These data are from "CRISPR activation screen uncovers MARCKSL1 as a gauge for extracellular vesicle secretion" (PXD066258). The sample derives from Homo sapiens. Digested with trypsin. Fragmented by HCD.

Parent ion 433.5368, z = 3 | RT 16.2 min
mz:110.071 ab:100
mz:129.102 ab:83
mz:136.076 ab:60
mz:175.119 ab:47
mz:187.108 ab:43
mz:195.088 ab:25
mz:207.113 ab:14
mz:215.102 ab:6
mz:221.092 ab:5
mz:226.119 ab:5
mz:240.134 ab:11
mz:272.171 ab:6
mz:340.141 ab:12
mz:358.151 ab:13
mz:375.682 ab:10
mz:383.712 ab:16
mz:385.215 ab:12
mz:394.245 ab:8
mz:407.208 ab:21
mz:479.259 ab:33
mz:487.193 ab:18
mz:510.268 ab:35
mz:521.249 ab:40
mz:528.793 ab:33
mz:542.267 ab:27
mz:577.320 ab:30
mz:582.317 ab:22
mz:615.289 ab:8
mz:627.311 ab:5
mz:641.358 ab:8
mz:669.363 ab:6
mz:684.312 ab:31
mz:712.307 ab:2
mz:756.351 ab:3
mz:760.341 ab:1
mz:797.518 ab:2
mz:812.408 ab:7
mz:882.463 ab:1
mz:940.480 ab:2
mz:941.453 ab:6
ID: HGYEKYNTMR [99%]
Modified residues: none
Molecular formula: C56H83N17O17S
Calculated monoisotopic mass: 1297.5874 Da
Error: +0.9 ppm
Explained intensity: 48%
Cleavages seen: 7 of 9
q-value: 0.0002
From protein: Chromodomain-helicase-DNA-binding protein 8 (CHD8, Q9HCK8)
Position in protein: 1640-1649
Organism: Homo sapiens
Precursor neutral mass: 1297.589 Da
Order not fixed by the main ion series: H1-G2, T8-M9
Annotation: y1 (175.119) | y3 (407.208) | y4 (521.249) | y5 (684.312) | y6 (812.408) | y7 (941.453) | b2 (195.088) | b3 (358.151) | b4 (487.193) | b5 (615.289) | b3-H2O (340.141) | b6-H2O (760.341) | int GY (221.092) | H immonium (110.071) | Y immonium (136.076)